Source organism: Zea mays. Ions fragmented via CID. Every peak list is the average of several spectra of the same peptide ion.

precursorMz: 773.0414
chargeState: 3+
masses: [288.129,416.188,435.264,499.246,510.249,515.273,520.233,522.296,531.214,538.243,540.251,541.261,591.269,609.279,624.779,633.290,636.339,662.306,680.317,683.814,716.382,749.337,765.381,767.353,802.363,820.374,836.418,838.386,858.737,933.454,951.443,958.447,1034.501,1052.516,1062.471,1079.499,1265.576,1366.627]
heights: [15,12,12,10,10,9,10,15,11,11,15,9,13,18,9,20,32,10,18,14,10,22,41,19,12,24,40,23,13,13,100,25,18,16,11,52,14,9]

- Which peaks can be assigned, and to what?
  435.264 = y3, 522.296 = y4, 636.339 = y5, 765.381 = y6, 836.418 = y7, 1079.499 = y9, 540.251 = y9^2+, 1265.576 = y10, 633.290 = y10^2+, 683.814 = y11^2+, 538.243 = b5, 609.279 = b6, 680.317 = b7, 767.353 = b8, 838.386 = b9, 1052.516 = b11, 1366.627 = b13, 1062.471 = y9-NH3, 624.779 = y10-NH3^2+, 520.233 = b5-H2O, 591.269 = b6-H2O, 662.306 = b7-H2O, 749.337 = b8-H2O, 820.374 = b9-H2O, 933.454 = b10-H2O, 1034.501 = b11-H2O, 510.249 = a5, 288.129 = TW internal, 416.188 = TWQ internal, 531.214 = TWQD internal

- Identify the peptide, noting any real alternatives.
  {"YSSSLAASAITWQDAENSFLR": "confident"}

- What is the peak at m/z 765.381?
  m/z 765.381 is labelled y6, which refers to the last 6 residues (ENSFLR), charge 1+.